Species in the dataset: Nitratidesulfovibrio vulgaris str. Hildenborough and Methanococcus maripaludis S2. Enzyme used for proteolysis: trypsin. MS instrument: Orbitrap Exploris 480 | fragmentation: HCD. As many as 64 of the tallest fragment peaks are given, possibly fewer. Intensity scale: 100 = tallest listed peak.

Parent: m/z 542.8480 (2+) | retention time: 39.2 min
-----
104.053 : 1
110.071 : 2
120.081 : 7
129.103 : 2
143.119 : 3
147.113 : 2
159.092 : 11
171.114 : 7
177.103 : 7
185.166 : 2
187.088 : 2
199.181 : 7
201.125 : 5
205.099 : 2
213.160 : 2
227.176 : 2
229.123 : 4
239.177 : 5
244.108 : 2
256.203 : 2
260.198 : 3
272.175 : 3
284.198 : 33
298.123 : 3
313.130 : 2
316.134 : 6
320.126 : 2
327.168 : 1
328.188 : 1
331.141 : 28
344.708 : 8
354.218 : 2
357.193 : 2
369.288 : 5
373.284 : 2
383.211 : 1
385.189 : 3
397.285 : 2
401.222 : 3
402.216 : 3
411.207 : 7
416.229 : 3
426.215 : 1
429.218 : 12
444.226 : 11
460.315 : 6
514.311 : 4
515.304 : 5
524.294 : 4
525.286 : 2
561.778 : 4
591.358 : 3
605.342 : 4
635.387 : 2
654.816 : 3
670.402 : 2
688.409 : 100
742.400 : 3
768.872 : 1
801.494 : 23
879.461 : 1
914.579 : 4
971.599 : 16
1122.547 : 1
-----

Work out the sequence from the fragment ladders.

From precursor m/z 542.8480 and charge 2+, the neutral mass comes to 1083.681 Da.

y ions in order from the C-terminus, measured from water plus a proton (19.018):
y1 147.113: +128.095 = K
y2 260.198: +113.085 = L/I
y3 373.284: +113.086 = L/I
y4 460.315: +87.031 = S
y5 591.358: +131.043 = M
y6 688.409: +97.051 = P
y7 801.494: +113.085 = L/I
y8 914.579: +113.085 = L/I
y9 971.599: +57.020 = G
From the final y ion to the whole peptide (MH+): 113.09 = L/I

b series read N-terminus first; origin at a proton (1.007):
b2 171.114: +170.107 = a gap that fits A + V, or G + L/I (order open)
b3 284.198: +113.084 = L/I
b4 397.285: +113.087 = L/I

The peptide assignment is LGIIPMSILK, for which the calculated mass is 1083.673 Da. The ladders do not distinguish L from I.

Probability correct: 99%
Marked peaks:
ion	m/z
y6	688.409
b3	284.198
y7	801.494
y9	971.599
internal IPMS	429.218
y6++	344.708
internal II-CO	199.181
b2	171.114
internal PMS	316.134
y4	460.315
a4	369.288
internal SI	201.125
y8	914.579
y2	260.198
y5	591.358
a2	143.119
internal PMS-H2O	298.123
y1	147.113
internal II	227.176
y1-H2O	129.103
y6-H2O	670.402
b4	397.285
a3	256.203
y3	373.284
imm(M)	104.053
Probably co-isolated: GFDLVVDIWGADHHGYIPR, charge 4, m/z 542.53; its peaks: b2 205.099, y2 272.175, b3 320.126, y5 605.342, y6 742.400, y7 879.461, y10 1122.547